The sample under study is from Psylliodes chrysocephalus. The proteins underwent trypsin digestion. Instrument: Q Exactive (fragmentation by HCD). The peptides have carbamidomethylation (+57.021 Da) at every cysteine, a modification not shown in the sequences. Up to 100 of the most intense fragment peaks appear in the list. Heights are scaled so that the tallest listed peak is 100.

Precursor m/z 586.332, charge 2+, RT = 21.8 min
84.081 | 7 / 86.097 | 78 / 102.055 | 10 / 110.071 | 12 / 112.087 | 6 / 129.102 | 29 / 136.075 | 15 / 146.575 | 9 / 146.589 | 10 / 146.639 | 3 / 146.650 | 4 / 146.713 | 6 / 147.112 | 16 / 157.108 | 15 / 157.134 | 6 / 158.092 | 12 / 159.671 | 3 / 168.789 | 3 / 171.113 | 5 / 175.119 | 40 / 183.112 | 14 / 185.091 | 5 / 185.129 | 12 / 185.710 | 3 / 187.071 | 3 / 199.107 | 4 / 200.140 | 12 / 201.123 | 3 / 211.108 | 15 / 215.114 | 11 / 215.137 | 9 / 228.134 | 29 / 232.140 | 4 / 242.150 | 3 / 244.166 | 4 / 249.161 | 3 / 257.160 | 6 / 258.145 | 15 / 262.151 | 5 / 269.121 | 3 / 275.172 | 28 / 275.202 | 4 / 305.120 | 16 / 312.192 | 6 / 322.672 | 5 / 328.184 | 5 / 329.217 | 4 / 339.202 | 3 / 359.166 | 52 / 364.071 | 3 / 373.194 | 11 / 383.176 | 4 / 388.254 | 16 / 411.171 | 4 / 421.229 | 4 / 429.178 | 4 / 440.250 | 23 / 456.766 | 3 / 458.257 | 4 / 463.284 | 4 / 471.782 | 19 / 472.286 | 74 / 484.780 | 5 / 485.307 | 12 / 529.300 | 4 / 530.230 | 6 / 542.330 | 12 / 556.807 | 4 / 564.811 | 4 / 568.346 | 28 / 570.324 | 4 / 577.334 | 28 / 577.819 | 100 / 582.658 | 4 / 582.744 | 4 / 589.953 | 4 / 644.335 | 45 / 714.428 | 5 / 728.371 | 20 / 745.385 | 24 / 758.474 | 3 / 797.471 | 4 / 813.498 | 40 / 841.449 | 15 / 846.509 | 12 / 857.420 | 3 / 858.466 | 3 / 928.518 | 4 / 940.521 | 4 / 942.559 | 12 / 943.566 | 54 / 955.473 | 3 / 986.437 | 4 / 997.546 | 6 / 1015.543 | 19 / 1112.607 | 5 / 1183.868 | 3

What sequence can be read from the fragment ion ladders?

The neutral mass is 1170.649 Da for the 2+ precursor at m/z 586.332.

From a start of water plus a proton (19.018), the y ions read from the C-terminal end:
y1 175.119: +156.101 = R
y2 232.140: +57.021 = G
y ion 714.428: +482.288 = unidentified residues
y ion 813.498: +99.070 = V
y ion 928.518: +115.020 = D
y ion 1015.543: +87.025 = S
From the final y ion to the whole peptide (MH+): 156.11 = R

The b ladder begins at 1.007 (a proton) and is read from the N-terminus:
b ion 359.166: +358.159 = unidentified residues
b ion 728.371: +369.205 = unidentified residues
b ion 841.449: +113.078 = L/I
b ion 940.521: +99.072 = V
b ion 997.546: +57.025 = G
Step from the last b ion to MH+ less water: 156.10 = R

Across the two ladders, b 728.371 to the complement of y 714.428: 270.13 = maybe N + R; order not shown

Together the steps give RSDV<gap 270.13>LVGR, with each open stretch written as its mass. I and L are not distinguished.

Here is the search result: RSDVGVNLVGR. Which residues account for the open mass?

- GVN: calculated 270.133, observed 270.13
Its calculated mass is 1170.647 Da, and the precursor gives 1170.649.

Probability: 99%
Identified fragments:
175.12: y1
232.14: y2
714.43: y7
813.50: y8
928.52: y9
1015.54: y10
359.17: b3
728.37: b7
841.45: b8
421.23: b8^2
940.52: b9
997.55: b10
157.11: y1-18
158.09: y1-17
215.11: y2-17
577.33: p-18^2
577.82: p-17^2
86.10: imm(L/I)
112.09: imm(R-17)